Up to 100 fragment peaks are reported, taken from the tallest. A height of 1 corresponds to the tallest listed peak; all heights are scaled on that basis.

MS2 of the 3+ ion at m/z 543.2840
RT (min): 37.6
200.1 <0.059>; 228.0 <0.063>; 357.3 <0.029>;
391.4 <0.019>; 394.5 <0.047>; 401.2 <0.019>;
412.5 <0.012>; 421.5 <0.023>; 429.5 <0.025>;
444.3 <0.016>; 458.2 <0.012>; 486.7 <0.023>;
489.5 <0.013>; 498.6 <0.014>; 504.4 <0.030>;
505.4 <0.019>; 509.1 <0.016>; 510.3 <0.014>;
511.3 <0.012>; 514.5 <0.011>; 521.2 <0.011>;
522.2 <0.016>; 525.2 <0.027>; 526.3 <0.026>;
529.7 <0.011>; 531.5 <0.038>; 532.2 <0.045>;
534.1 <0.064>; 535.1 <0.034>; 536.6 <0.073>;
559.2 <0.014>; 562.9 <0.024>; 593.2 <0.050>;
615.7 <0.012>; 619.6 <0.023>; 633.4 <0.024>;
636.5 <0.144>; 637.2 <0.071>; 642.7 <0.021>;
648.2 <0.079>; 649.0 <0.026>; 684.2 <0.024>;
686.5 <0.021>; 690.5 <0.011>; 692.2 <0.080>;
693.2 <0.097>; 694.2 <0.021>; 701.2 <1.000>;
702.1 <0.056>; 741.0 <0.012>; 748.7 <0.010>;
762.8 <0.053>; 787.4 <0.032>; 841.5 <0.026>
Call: NIESLRQPGEITDR, probability 99%
PTMs: none
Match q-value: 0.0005
Peak annotations: 200.1 a2; 228.0 b2; 394.5 y7 2+; 504.4 y4; 536.6 y9 2+; 562.9 b10 2+; 633.4 y5; 636.5 y11 2+; 692.2 y12-H2O 2+ or y12-NH3 2+; 701.2 y12 2+; 787.4 y7; 841.5 b7

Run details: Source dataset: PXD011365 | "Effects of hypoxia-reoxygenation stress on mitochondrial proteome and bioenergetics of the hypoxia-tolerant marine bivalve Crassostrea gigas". The biological source of the sample is Magallana gigas. Proteins were digested with trypsin. The data were collected using CID fragmentation. Fragment m/z values are accurate only to about 0.5.